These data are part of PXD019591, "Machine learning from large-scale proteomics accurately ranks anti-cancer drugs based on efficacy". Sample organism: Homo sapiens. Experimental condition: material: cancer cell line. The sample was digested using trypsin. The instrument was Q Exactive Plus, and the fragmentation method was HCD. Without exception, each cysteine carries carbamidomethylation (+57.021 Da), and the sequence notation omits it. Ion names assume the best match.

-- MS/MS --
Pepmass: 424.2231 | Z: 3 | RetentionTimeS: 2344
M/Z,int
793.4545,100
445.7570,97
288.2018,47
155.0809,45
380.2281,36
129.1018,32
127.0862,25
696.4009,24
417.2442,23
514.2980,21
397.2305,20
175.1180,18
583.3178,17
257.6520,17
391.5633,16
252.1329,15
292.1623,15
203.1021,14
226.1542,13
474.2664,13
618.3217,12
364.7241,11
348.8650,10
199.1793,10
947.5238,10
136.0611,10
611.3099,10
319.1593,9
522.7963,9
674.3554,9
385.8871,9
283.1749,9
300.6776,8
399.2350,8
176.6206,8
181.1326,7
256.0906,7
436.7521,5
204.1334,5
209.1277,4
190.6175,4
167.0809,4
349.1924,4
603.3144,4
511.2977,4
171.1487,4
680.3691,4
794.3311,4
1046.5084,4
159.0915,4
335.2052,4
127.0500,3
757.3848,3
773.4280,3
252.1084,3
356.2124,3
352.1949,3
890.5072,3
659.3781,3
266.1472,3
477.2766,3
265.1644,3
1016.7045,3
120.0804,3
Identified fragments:
ion	m/z
int(PG-CO)	127.0862
int(PG)	155.0809
y1	175.1180
b4²⁺	190.6175
y3²⁺	209.1277
b2	226.1542
int(PGP)	252.1329
y4²⁺	257.6520
b3-H2O	265.1644
b3-NH3	266.1472
b3	283.1749
y2	288.2018
y5-H3PO4²⁺	292.1623
b4	380.2281
precursor-H3PO4³⁺	391.5633
y7-H3PO4²⁺	397.2305
y3-H2O	399.2350
y3	417.2442
y8-H3PO4²⁺	445.7570
y9-H3PO4²⁺	474.2664
b5	477.2766
y4	514.2980
y10-H3PO4²⁺	522.7963
y5-H3PO4	583.3178
y6-H3PO4	696.4009
y7-H3PO4	793.4545
y8-H3PO4	890.5072
y9-H3PO4	947.5238
Interpretation: KPGPPLS[Phospho]PEIR
Confidence: confident, 99%
Molecular formula: C54H92N15O18P
Calculated monoisotopic mass: 1269.6482 Da
Error: -0.6 ppm
Backbone bonds with an ion: 8 of 10
Species: Homo sapiens
Neutral mass: 1269.647 Da